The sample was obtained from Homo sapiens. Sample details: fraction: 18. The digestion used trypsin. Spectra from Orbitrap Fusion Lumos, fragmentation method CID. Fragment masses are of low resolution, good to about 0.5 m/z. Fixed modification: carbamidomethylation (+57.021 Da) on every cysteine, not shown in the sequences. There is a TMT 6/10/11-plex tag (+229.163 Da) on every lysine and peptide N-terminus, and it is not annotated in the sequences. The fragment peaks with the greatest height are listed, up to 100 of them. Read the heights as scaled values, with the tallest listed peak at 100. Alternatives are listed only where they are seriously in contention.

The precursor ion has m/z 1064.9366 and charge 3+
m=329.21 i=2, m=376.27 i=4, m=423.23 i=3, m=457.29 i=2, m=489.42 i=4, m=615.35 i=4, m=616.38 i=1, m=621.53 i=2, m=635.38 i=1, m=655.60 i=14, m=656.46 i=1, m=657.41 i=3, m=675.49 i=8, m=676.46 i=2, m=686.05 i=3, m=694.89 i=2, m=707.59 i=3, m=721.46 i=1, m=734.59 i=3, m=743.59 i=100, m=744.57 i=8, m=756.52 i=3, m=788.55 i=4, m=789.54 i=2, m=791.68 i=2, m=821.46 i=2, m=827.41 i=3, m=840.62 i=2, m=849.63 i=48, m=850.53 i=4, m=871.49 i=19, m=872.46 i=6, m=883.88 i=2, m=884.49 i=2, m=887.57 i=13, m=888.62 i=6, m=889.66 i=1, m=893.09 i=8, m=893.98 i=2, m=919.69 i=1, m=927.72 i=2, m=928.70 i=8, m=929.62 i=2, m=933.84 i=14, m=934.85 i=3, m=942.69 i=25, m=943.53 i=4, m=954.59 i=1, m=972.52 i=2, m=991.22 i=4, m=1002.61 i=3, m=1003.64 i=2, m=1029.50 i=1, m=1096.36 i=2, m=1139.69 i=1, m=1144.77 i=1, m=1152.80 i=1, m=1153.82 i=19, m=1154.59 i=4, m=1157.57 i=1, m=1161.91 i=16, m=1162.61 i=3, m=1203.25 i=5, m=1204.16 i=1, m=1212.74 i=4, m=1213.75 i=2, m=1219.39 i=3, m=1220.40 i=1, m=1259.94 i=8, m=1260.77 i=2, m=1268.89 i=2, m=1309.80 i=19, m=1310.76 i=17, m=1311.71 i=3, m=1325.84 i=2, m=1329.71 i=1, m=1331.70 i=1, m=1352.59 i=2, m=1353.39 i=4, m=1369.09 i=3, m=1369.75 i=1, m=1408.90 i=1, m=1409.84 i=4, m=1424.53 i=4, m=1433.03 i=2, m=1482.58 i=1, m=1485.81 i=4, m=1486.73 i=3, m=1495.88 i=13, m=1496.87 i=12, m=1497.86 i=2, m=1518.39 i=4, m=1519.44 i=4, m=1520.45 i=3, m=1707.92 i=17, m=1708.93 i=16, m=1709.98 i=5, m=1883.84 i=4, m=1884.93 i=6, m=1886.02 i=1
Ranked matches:
- VQSLVDTIREDPDSVPPIDVLWIK (secure, 99%)
Modifications: only the fixed ones; Molecular formula: C140[13C]8H240N32[15N]2O43; Precursor mass error: +1.0 ppm; Explained intensity: 75%; Precursor neutral mass: 3191.788 Da
Labelled peaks: 376.27 is y(1), 489.42 is y(2), 675.49 is y(3), 788.55 is y(4), 887.57 is y(5), 1002.61 is y(6), 1212.74 is y(8), 1309.80 is y(9), 655.60 is y(9)^2+, 1495.88 is y(11), 1707.92 is y(13), 1161.91 is y(18)^2+, 1219.39 is y(19)^2+, 1268.89 is y(20)^2+, 1433.03 is y(23)^2+, 457.29 is b(2), 756.52 is b(5), 871.49 is b(6), 621.53 is b(9)^2+, 686.05 is b(10)^2+, 1485.81 is b(11), 743.59 is b(11)^2+, 849.63 is b(13)^2+, 893.09 is b(14)^2+, 1883.84 is b(15), 942.69 is b(15)^2+, 991.22 is b(16)^2+, 1096.36 is b(18)^2+, 1153.82 is b(19)^2+, 1203.25 is b(20)^2+, 933.84 is b(15)-18^2+ or b(15)-17^2+, 1259.94 is b(21)^2+ or y(20)-18^2+, 676.46 is y(3) M+1, 789.54 is y(4) M+1, 872.46 is b(6) M+1, 888.62 is y(5) M+1, 1003.64 is y(6) M+1, 1310.76 is y(9) M+1, 1486.73 is b(11) M+1, 1496.87 is y(11) M+1, 1708.93 is y(13) M+1